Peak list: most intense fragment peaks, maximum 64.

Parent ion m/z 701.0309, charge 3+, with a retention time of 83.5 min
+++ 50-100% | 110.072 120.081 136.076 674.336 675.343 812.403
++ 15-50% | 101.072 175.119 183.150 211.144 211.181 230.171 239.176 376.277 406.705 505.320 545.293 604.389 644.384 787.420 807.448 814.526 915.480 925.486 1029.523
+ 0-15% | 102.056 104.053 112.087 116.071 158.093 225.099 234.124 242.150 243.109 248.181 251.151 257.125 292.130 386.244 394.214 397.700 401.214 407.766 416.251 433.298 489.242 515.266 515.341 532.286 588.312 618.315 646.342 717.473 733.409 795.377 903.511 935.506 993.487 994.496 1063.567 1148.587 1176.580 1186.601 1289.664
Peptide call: [TMT6plex]-WEELQNFIHSVNAER, probability 0.99
PTMs: a TMT 6/10/11-plex tag on the N-terminus
Monoisotopic mass: 2100.0591 Da
Mass error: +5.6 ppm
Intensity explained: 60%
Cleavages seen: 12 of 14
Taxon: Oreochromis niloticus
Observed mass: 2100.071 Da
What each peak is:
ion	m/z
F immonium	120.081
H immonium	110.072
y6	675.343
y7	812.403
b3	674.336
y1	175.119
Q immonium	101.072
b4	787.420
tag ion	230.171
b6	1029.523
b5	915.480
y7++	406.705
y8	925.486
b2	545.293
y5	588.312
E immonium	102.056
y7-H2O++	397.700
int HS	225.099
int QN	243.109
y4	489.242
y1-NH3	158.093
b1	416.251
int LQ	242.150
y7-NH3	795.377
y10	1186.601
R-NH3 immonium	112.087
int IH	251.151
a3	646.342

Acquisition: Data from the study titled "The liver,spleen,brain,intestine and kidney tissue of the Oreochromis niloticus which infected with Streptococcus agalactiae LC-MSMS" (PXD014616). Sample: Oreochromis niloticus niloticus. Tissue lysis in urea/SDS, reduction, alkylation, trypsin digestion, TMT labelling, pooling, high-pH reversed-phase fractionation, then nanoLC C18 with Q Exactive MS/MS (m/z 350-1300). Sample details: fraction: 5. Proteins were cut into peptides with trypsin. Acquisition: HCD on Q Exactive.